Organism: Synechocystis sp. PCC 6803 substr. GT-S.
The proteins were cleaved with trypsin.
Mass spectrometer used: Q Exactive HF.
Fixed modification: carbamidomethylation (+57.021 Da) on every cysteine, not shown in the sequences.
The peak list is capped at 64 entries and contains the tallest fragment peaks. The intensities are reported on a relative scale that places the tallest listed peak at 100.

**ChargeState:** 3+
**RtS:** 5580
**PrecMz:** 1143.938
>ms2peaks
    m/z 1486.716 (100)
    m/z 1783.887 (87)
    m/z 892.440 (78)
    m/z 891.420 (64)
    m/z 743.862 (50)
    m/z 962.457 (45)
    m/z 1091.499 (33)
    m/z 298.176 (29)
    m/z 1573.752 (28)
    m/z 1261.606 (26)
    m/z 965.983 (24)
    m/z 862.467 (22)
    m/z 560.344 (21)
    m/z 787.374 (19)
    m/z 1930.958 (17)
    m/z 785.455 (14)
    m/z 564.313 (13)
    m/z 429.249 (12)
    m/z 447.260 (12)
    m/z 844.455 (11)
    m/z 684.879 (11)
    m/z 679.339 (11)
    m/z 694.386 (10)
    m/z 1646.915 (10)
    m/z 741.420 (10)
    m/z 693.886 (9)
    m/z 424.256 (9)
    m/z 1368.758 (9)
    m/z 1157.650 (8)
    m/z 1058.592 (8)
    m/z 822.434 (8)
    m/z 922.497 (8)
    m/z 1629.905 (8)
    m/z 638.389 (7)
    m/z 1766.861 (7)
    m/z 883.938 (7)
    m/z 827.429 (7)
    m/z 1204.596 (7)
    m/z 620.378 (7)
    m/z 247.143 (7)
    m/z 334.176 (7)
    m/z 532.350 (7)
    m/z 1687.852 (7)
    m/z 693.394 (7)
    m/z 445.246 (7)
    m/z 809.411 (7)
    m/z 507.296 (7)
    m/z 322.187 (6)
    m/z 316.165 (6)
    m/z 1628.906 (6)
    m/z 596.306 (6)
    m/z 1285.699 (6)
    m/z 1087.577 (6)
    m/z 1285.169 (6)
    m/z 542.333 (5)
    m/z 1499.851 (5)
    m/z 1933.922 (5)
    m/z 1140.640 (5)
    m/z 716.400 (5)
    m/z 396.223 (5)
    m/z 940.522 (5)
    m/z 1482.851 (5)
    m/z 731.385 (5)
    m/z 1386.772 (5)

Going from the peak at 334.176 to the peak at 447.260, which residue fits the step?
Between the peaks lies a gap of 113.084, matching leucine or isoleucine (L/I), for which the residue mass is 113.084.

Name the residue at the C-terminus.
R (arginine).

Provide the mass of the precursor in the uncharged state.
3428.792 Da = 3 × (m/z − 1.00728).

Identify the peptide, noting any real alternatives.
FVSLISSQPVVQTLFPLSPQGLEAPDDEIFR
How sure: 0.99

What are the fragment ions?
b2 (247.14), internal PLS (298.18), b3-H2O (316.17), y2 (322.19), b3 (334.18), internal PQGL (396.22), internal QPVV (424.26), b4-H2O (429.25), internal FPLS (445.25), b4 (447.26), a5 (532.35), b5-H2O (542.33), b5 (560.34), y4 (564.31), internal PQGLEA (596.31), internal PVVQTL (638.39), y5 (679.34), b7-H2O (716.40), y13(2+) (743.86), y14(2+) (787.37), b8-H2O (844.46), b8 (862.47), y16-NH3(2+) (883.94), y7 (891.42), y16(2+) (892.44), y8 (962.46), y17(2+) (965.98), b10 (1058.59), y9 (1091.50), b11 (1157.65), y11 (1261.61), b13-H2O (1368.76), b13 (1386.77), y13 (1486.72), b14 (1499.85), y14 (1573.75), b15-H2O (1628.91), b15-H2O M+1 (1629.91), b15 (1646.92), y16-NH3 (1766.86), y16 (1783.89), y17 (1930.96)

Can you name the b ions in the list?
b2, b3, b4, b5, b8, b10, b11, b13, b14 and b15.

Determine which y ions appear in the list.
y2, y4, y5, y7, y8, y9, y11, y13, y14, y16 and y17.

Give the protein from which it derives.
ATP synthase gamma chain (atpG, P17253), residues 177 to 207.